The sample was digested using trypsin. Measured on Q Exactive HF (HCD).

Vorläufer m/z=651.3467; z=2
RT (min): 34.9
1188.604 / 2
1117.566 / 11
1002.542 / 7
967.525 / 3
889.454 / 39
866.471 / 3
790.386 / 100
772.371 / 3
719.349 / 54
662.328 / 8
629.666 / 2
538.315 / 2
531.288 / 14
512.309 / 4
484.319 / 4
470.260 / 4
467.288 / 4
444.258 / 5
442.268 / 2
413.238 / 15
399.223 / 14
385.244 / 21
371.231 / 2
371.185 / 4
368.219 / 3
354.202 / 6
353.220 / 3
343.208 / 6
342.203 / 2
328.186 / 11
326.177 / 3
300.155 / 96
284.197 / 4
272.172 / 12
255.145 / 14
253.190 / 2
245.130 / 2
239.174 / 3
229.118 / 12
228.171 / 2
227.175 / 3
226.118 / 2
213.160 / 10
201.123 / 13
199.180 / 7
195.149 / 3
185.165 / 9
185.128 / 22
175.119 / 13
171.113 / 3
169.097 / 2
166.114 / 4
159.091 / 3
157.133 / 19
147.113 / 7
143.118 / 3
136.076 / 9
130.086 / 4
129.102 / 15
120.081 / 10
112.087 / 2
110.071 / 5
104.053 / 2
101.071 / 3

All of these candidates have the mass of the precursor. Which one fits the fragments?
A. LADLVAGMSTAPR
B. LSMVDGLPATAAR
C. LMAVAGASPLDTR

Choose A, LADLVAGMSTAPR. b and y ions that find a matching peak: 16 for A, 3 for B and 3 for C.

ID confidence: high
Fragment ions: 175.12 -> y1 | 272.17 -> y2 | 343.21 -> y3 | 444.26 -> y4 | 531.29 -> y5 | 662.33 -> y6 | 719.35 -> y7 | 790.39 -> y8 | 889.45 -> y9 | 1002.54 -> y10 | 1117.57 -> y11 | 1188.60 -> y12 | 185.13 -> b2 | 300.16 -> b3 | 413.24 -> b4 | 512.31 -> b5 | 255.15 -> y2-NH3 | 772.37 -> y8-H2O | 157.13 -> a2 | 385.24 -> a4 | 143.12 -> int. VA-CO | 169.10 -> int. AP | 171.11 -> int. VA | 185.17 -> int. LV-CO | 201.12 -> int. DL-CO | 213.16 -> int. LV | 229.12 -> int. DL | 284.20 -> int. LVA | 328.19 -> int. DLV | 399.22 -> int. ADLV | 104.05 -> immonium M | 112.09 -> immonium R-NH3